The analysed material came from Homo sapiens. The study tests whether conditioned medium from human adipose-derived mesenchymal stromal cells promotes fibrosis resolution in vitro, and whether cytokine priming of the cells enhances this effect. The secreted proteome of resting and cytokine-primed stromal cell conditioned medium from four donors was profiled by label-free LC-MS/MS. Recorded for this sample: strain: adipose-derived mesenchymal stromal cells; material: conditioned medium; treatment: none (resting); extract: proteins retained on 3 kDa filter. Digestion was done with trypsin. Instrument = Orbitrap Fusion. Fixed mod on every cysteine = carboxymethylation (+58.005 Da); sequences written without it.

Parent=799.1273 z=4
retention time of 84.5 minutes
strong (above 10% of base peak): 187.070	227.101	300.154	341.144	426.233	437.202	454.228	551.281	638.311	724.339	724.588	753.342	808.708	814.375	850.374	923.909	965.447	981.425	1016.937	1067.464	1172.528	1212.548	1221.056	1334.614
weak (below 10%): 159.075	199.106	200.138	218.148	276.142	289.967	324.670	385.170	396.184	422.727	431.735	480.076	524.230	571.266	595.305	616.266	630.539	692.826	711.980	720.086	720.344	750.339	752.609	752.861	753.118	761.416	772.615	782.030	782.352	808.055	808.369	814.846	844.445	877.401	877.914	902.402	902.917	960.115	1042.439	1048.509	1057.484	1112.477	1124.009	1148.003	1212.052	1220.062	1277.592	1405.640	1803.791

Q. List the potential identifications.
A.
#1 DAIPENLPPLTADFAEDKDVCKN[+0.9840]YQEAK | 0.98

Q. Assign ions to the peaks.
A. a2 = 159.075, b2 = 187.070, internal-PE-CO = 199.106, y2-H2O = 200.138, y2 = 218.148, internal-PE = 227.101, b3 = 300.154, internal-PEN = 341.144, internal-IPEN = 454.228, internal-PENLP = 551.281, y9++ = 571.266, internal-PPLTAD = 595.305, y15+++ = 616.266, y5 = 638.311, y11++ = 692.826, y18+++ = 711.980, y25++++ = 724.339, y25++++ isotope = 724.588, y12++ = 750.339, y26++++ = 752.609, y26++++ isotope = 752.861, y26++++ 2nd isotope = 753.118, y6 = 753.342, y20+++ = 782.030, b22+++ = 814.375, y13++ = 814.846, y14++ = 850.374, y15++ = 923.909, y25+++ = 965.447, y16++ = 981.425, y17++ = 1016.937, y8 = 1042.439, y18++ = 1067.464, y19++ = 1124.009, b21-H2O++ = 1148.003, y20++ = 1172.528, b22-H2O++ = 1212.052, b22-NH3++ = 1212.548, y21++ = 1221.056, y22++ = 1277.592, y23++ = 1334.614